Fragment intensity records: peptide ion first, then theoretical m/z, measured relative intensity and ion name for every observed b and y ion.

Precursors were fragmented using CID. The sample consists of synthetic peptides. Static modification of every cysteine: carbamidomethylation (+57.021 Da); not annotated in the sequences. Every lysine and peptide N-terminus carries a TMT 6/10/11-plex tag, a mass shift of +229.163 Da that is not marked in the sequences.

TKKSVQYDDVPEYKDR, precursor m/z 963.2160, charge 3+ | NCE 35
'405.737','3' [y4++]
'470.258','2' [y5++]
'518.785','5' [y6++]
'523.370','2' [b3++]
'566.886','4' [b4++]
'568.319','22' [y7++]
'616.421','5' [b5++]
'625.833','13' [y8++]
'680.450','11' [b6++]
'688.476','1' [b2]
'761.982','4' [b7++]
'764.878','3' [y10++]
'810.467','9' [y4]
'819.495','40' [b8++]
'828.907','2' [y11++]
'877.009','100' [b9++]
'878.441','12' [y12++]
'921.957','2' [y13++]
'926.543','10' [b10++]
'939.510','1' [y5]
'1036.562','20' [y6]
'1039.590','6' [b12++]
'1045.734','2' [b3]
'1100.586','2' [y14++]
'1135.631','27' [y7]
'1231.834','1' [b5]
'1250.658','14' [y8]
'1279.215','6' [y15++]
'1299.751','1' [b14++]
'1357.265','65' [b15++]
'1359.893','3' [b6]
'1365.685','22' [y9]
'1528.748','2' [y10]
'1637.983','8' [b8]
'1656.807','1' [y11]
'1753.010','13' [b9]
'1852.078','2' [b10]

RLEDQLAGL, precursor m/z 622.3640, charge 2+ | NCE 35
'189.123','1' [y2]
'260.160','3' [y3]
'372.216','41' [b4++]
'373.245','3' [y4]
'386.271','3' [b1]
'436.245','26' [b5++]
'492.787','46' [b6++]
'499.355','3' [b2]
'501.303','15' [y5]
'528.306','100' [b7++]
'556.817','76' [b8++]
'628.398','3' [b3]
'743.425','53' [b4]
'745.373','3' [y7]
'871.484','6' [b5]
'984.568','9' [b6]
'1055.605','5' [b7]
'1112.626','2' [b8]

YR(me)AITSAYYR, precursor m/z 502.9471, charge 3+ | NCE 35
'175.119','21' [y1]
'282.179','27' [b2++]
'286.645','5' [y4++]
'317.697','11' [b3++]
'330.161','9' [y5++]
'338.182','12' [y2]
'374.239','7' [b4++]
'380.685','4' [y6++]
'393.234','11' [b1]
'424.763','10' [b5++]
'437.227','4' [y7++]
'468.279','41' [b6++]
'472.745','6' [y8++]
'557.804','2' [y9++]
'563.350','7' [b2]
'572.283','33' [y4]
'585.329','100' [b8++]
'634.387','1' [b3]
'659.315','41' [y5]
'666.861','39' [b9++]
'747.471','1' [b4]
'760.362','44' [y6]
'848.519','5' [b5]
'873.446','11' [y7]
'935.551','2' [b6]
'944.484','7' [y8]
'1006.588','14' [b7]
'1169.652','10' [b8]

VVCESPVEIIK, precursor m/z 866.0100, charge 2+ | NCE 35
'329.239','46' [b1]
'376.276','81' [y1]
'428.307','39' [b2]
'489.360','46' [y2]
'588.338','29' [b3]
'602.444','47' [y3]
'652.360','10' [y9++]
'701.894','2' [y10++]
'717.380','81' [b4]
'731.486','32' [y4]
'804.412','93' [b5]
'830.555','15' [y5]
'901.465','4' [b6]
'927.608','100' [y6]
'1000.534','25' [b7]
'1014.640','80' [y7]
'1129.576','60' [b8]
'1143.682','27' [y8]
'1242.660','44' [b9]
'1303.713','57' [y9]
'1355.744','42' [b10]
'1402.781','69' [y10]

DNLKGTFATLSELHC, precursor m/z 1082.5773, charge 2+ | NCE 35
'316.107','4' [y2]
'345.197','22' [b1]
'429.191','3' [y3]
'459.240','3' [b2]
'558.234','3' [y4]
'572.324','1' [b3]
'617.863','3' [b7++]
'645.266','4' [y5]
'653.382','1' [b8++]
'703.906','8' [b9++]
'758.350','4' [y6]
'760.448','8' [b10++]
'803.964','7' [b11++]
'853.461','3' [y13++]
'859.398','21' [y7]
'868.485','49' [b12++]
'910.482','16' [y14++]
'925.027','34' [b13++]
'929.582','16' [b4]
'930.435','10' [y8]
'986.604','15' [b5]
'993.557','100' [b14++]
'1087.651','1' [b6]
'1234.720','5' [b7]
'1235.573','5' [y11]
'1305.757','5' [b8]
'1406.804','4' [b9]
'1519.888','5' [b10]
'1592.830','3' [y12]
'1606.921','3' [b11]
'1705.914','1' [y13]
'1735.963','7' [b12]
'1819.957','7' [y14]
'1849.047','7' [b13]

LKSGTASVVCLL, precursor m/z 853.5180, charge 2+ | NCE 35
'405.217','2' [y3]
'508.829','4' [b6++]
'552.345','20' [b7++]
'601.879','38' [b8++]
'603.353','5' [y5]
'651.413','56' [b9++]
'700.512','3' [b2]
'731.429','100' [b10++]
'787.971','58' [b11++]
'945.613','2' [b5]
'1016.650','4' [b6]
'1103.682','3' [b7]
'1202.751','9' [b8]
'1301.819','13' [b9]
'1363.782','1' [y11]